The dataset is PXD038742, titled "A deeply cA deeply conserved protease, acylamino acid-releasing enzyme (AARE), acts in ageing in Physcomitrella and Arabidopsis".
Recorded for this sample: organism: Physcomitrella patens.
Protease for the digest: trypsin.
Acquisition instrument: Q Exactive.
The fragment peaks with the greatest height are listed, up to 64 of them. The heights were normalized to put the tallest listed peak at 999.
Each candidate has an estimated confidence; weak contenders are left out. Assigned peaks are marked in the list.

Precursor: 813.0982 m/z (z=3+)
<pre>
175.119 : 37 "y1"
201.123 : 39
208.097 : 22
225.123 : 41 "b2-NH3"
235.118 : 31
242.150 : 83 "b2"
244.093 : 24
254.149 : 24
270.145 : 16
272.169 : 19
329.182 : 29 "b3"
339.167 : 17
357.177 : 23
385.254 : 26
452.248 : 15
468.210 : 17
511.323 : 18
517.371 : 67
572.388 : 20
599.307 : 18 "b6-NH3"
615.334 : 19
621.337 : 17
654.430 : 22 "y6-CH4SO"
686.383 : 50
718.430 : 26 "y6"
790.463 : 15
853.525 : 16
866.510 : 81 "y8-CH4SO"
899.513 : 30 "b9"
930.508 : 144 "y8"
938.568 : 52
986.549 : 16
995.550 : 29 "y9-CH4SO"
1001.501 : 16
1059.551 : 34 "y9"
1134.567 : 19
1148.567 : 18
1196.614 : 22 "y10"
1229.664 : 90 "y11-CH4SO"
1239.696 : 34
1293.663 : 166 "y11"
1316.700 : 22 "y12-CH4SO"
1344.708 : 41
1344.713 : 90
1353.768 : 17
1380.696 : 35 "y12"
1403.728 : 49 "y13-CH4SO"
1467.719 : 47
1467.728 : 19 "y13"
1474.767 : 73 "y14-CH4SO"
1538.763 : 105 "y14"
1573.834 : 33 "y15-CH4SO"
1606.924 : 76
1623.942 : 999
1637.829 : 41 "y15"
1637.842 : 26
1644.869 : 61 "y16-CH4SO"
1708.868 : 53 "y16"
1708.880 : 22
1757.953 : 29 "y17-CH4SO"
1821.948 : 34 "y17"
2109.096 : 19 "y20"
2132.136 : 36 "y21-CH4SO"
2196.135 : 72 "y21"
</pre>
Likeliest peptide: LQSSSLLAVASSPHEPDILM(ox)LGR
Reliability: 99%
Other contenders: nothing close
Formula: C105H177N29O35S; Monoisotopic mass: 2436.2683 Da; Intensity explained: 44%; Cleavages seen: 14 of 22; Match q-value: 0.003; Protein: Prolyl endopeptidase (LOC112289886, A0A2K1JRJ6); Location: 443-465